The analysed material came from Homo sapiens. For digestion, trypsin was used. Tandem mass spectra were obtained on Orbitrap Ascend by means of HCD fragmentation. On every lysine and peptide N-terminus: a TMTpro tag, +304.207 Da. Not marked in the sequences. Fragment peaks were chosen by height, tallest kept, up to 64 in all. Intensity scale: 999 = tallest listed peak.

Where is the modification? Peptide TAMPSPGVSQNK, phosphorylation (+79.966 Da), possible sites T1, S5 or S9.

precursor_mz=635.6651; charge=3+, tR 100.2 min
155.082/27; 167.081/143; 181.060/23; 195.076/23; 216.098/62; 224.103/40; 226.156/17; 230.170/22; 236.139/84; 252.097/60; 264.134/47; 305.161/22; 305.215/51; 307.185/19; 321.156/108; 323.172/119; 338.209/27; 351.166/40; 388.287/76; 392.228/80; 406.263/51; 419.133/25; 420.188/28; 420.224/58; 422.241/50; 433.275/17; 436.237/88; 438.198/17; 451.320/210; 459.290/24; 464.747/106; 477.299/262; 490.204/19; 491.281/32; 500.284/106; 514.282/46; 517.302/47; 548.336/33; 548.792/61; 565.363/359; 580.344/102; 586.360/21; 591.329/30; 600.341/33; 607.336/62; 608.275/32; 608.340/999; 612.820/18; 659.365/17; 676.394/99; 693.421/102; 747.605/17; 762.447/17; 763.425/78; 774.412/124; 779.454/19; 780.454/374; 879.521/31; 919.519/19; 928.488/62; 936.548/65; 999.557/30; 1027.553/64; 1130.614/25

The modification must be on S5, not on T1, to fit b1 at 406.263, b2 at 477.299 and b3 at 608.340. The ion evidence from y7^2 at 517.302, y4 at 780.454 and y6 at 936.548 matches a modified S5 and not a modification on S9. The site turns out to be S5: TAMPS[Phospho]PGVSQNK.

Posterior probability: 0.99
Peak labels:
608.340  b3
780.454  y4
565.363  y2
477.299  b2
451.320  y1
774.412  b5-98
693.421  y3
580.344  a3
676.394  y3-17
763.425  y4-17
936.548  y6
1027.553  b8-98
928.488  b7-98
216.098  internal SQ
406.263  b1
305.215  tag ion
517.302  y7^2
600.341  y9-98^2
548.336  y2-17
879.521  y5
155.082  internal PG
419.133  internal PS[Phospho]PG
459.290  b2-18
919.519  y6-17
762.447  y4-18